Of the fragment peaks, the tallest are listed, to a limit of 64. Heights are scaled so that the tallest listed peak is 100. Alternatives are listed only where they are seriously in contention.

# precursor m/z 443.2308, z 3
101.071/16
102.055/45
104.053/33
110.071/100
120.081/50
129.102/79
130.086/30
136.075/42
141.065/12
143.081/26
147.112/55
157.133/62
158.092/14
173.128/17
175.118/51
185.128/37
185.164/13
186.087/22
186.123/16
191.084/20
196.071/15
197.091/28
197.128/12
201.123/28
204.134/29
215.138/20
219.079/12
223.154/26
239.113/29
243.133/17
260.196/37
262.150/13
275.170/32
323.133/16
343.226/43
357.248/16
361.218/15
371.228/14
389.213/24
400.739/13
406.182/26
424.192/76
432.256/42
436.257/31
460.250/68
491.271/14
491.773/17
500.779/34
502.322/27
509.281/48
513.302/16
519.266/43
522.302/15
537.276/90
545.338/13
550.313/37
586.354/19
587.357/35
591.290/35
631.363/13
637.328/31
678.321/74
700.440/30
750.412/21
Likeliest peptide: HTGAGILSMANAGK, 99%
PTMs: none; Cleavages seen: 10 of 13; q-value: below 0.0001; From protein: Peptidyl-prolyl cis-trans isomerase (LOC115592637, A0A671YJV0); Position in protein: 101-114; Taxon: Sparus aurata; Neutral mass: 1326.671 Da
Ion assignments: M immonium (104.053), H immonium (110.071), y1-H2O (129.102), y1-NH3 (130.086), y1 (147.112), int GAG (186.087), y2-H2O (186.123), y2 (204.134), b2 (239.113), y3 (275.170), int GILS (371.228), y4 (389.213), b5-H2O (406.182), b5 (424.192), y5 (460.250), a6 (509.281), b6-H2O (519.266), b6 (537.276), y6 (591.290), y7 (678.321)

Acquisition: Species of origin: Sparus aurata. Recorded for this sample: material: skin mucus; treatment: hypoxia. The peptides result from digestion with trypsin. Data were collected on Q Exactive.